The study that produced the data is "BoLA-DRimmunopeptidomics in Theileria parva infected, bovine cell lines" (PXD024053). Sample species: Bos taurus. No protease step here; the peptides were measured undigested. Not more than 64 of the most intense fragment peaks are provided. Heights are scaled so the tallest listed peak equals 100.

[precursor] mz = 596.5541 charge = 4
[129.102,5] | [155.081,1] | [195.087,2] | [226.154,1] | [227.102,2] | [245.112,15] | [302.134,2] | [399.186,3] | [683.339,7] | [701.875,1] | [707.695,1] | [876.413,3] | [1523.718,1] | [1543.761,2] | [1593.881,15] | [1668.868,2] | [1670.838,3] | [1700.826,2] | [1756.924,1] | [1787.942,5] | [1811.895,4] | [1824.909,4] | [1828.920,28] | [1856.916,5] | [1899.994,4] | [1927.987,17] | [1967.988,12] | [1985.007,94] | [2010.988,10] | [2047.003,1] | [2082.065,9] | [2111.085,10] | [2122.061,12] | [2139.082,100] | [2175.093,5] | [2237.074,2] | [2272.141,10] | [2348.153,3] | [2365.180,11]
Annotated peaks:
ion	m/z
y2 +PE	245.112
y3 +G	302.134
y4 +P	399.186
b14	1828.920
b15 +V	1927.987
b16 +G	1985.007
b17 +P	2082.065
b18 +G	2139.082
y2-H2O	227.102
y19-H2O	2237.074
b14-NH3	1811.895
b18-NH3	2122.061
a15	1899.994
a18	2111.085
internal GP	155.081
Putative IDs:
1. KWTEYRVWVRAHTDVGPGPE, 90%
Mods: none | Chemical formula: C109H159N31O30 | Precursor mass error: +0.2 ppm | Matched intensity: 73% | Bonds covered: 5 of 19 | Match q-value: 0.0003 | Protein match: Receptor-type tyrosine-protein phosphatase F (PTPRF, A7MBJ4) | Location: 676-695